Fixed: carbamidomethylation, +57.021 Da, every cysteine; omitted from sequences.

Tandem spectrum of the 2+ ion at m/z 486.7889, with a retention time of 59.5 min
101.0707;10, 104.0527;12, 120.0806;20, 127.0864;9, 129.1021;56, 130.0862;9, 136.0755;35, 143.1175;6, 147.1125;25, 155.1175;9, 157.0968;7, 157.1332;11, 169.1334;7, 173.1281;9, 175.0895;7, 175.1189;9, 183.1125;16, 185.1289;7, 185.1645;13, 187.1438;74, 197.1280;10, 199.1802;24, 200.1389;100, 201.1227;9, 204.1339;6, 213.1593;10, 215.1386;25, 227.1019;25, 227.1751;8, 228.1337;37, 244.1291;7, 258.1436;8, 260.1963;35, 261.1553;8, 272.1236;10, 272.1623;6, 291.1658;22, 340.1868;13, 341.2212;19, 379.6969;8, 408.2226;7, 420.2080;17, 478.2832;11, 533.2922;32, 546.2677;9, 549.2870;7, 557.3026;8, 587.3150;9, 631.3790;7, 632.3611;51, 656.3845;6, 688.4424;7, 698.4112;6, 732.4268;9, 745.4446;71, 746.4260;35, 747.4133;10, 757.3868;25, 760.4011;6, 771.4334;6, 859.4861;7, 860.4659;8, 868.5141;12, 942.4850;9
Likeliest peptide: NLLVIESGK
How sure: 99%
Mods: none
Elemental formula: C43H77N11O14
Monoisotopic mass: 971.5651 Da
Precursor mass error: -2.0 ppm
Measured neutral mass: 971.563 Da
Residues whose order the peaks leave open: N1-L2
Fragment annotation: 147.1125: y1, 204.1339: y2, 291.1658: y3, 420.2080: y4, 533.2922: y5, 632.3611: y6, 745.4446: y7, 228.1337: b2, 341.2212: b3, 129.1021: y1-H2O, 130.0862: y1-NH3, 258.1436: y5-H2O(2+), 200.1389: a2

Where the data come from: The digestion used trypsin. Run on Orbitrap Exploris 480, fragmented with HCD.